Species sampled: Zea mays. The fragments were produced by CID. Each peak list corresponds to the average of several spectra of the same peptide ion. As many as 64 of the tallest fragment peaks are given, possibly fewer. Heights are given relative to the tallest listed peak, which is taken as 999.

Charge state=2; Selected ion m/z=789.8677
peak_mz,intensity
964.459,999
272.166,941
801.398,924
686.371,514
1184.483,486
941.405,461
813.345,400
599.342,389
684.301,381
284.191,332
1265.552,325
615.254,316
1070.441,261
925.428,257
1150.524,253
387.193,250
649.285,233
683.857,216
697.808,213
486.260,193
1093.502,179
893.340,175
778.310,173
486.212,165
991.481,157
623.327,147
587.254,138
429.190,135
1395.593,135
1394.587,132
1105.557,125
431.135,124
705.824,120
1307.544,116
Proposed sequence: ALEDGEYDSLVDPR
Estimated confidence: near certain, 99%
Other contenders: none close
Theoretical neutral mass: 1577.7209 Da; Share of listed intensity explained: 63%; Cleavages seen: 11 of 13
Marked peaks: 272.166 -> y_2, 387.193 -> y_3, 486.260 -> y_4, 599.342 -> y_5, 686.371 -> y_6, 801.398 -> y_7, 964.459 -> y_8, 1093.502 -> y_9, 1150.524 -> y_10, 1265.552 -> y_11, 1394.587 -> y_12, 429.190 -> b_4, 486.212 -> b_5, 615.254 -> b_6, 778.310 -> b_7, 893.340 -> b_8, 1307.544 -> b_12, 587.254 -> a_6, 431.135 -> int(EDGE), 1395.593 -> y_12 isotope